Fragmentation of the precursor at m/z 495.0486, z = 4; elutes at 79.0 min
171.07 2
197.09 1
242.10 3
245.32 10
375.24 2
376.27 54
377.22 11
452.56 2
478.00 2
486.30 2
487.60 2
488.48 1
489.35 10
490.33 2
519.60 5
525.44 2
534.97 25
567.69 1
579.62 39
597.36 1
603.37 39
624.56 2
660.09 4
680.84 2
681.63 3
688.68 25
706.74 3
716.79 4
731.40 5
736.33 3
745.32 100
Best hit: GLAPVQAYLHIPDIIK[TMT6plex]
Certainty: 0.90
Lower-ranked matches: nothing close
Monoisotopic mass: 1976.1662 Da
Bond coverage: 6 of 15
From protein: Pyruvate carboxylase, mitochondrial (PC, P11498)
Protein positions: 89-104
Residues the ladder does not order: G1-L2, P4-Q6, A7-D13
Peak assignments:
171.07 b2
242.10 b3
245.32 y2^2
376.27 y1
377.22 y1+i
489.35 y2
490.33 y2+i
579.62 y13^3
603.37 y14^3
688.68 b13^2
706.74 y10^2
745.32 b14^2

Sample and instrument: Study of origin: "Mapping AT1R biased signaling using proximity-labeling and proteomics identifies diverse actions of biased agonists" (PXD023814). This one is from Homo sapiens. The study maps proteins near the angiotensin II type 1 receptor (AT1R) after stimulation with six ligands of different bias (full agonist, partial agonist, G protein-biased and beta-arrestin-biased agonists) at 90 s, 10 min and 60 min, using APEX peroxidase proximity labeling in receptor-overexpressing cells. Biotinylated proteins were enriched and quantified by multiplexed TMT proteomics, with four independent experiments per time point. Experimental condition: material: cells (streptavidin-enriched proximity-labeled proteins); genotype: doxycycline-inducible AT1R-APEX overexpression; extract: biotin-streptavidin enrichment; method: TMT multiplexed labeling, Orbitrap. Cleavage enzyme: trypsin. The data were collected using CID fragmentation. Fragments were measured at unit resolution, so match them within 0.5 m/z.